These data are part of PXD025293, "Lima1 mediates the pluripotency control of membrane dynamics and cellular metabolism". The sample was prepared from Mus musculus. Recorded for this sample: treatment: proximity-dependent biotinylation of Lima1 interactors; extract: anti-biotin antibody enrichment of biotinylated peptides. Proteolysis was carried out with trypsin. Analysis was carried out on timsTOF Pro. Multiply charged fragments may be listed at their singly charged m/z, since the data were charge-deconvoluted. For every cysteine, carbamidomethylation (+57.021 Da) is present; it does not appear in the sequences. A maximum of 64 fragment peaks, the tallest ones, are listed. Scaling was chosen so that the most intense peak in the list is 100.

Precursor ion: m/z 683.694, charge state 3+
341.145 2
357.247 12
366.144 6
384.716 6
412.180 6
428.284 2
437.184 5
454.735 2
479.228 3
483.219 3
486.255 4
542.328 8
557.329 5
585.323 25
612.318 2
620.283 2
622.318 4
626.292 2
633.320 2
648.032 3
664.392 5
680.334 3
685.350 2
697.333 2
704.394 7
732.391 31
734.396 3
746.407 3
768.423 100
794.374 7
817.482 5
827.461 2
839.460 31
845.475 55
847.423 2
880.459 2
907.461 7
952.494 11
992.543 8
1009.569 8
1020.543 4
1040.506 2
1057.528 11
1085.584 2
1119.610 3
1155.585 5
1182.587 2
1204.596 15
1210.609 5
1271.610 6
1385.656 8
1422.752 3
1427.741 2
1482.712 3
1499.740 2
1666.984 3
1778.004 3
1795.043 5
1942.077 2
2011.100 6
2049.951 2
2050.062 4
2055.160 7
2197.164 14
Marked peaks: PEN internal = 341.15, y3 = 357.25, FW[+31.9898] internal = 366.14, y7++ = 384.72, APEN internal = 412.18, y4 = 428.28, FW[+31.9898]A internal = 437.18, IFW[+31.9898] internal = 479.23, b4 = 486.26, y5 = 542.33, a5 = 557.33, b5 = 585.32, PENAPL internal = 622.32, FIFW[+31.9898] internal = 626.29, a6 = 704.39, b6 = 732.39, y7 = 768.42, a7 = 817.48, b7-H2O = 827.46, y8 = 839.46, b7 = 845.48, b8 = 992.54, y9-NH3 = 1040.51, y9 = 1057.53, y10 = 1204.60, b9 = 1210.61
Match: KEDLVFIFW[+31.9898]APENAPLK
Confidence in the match: probable
Alternative assignments: none close
Theoretical neutral mass: 2048.0619 Da
Backbone bonds with an ion: 10 of 16
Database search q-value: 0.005
Protein's organism: Mus musculus
Precursor neutral mass: 2048.060 Da
Order not shown by the fragments: K1-L4, P11-E12, P15-K17